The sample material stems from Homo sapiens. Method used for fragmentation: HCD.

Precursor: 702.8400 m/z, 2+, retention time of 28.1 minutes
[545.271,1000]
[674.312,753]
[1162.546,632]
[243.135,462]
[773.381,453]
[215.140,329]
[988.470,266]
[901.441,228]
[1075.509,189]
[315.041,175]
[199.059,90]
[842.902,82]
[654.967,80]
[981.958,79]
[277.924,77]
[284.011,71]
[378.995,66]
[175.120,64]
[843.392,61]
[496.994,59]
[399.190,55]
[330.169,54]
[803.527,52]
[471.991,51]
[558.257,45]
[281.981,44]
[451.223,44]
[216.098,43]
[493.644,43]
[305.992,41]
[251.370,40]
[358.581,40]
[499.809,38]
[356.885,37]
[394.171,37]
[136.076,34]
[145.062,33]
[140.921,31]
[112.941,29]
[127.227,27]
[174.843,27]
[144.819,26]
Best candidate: LESSSQVEPGTDR
Confidence in the match: 0.99
Molecular formula: C56H93N17O25
Calculated monoisotopic mass: 1403.6529 Da
Mass error: +9.0 ppm
Intensity explained: 75%
Backbone bonds with an ion: 8 of 12
Organism: Homo sapiens
Neutral mass: 1403.665 Da
Fragment annotation: 175.120 is y1, 215.140 is a2, 216.098 is internal-SQ, 243.135 is b2, 330.169 is b3, 399.190 is b4-H2O, 451.223 is y8++, 545.271 is y5, 674.312 is y6, 773.381 is y7, 901.441 is y8, 988.470 is y9, 1075.509 is y10, 1162.546 is y11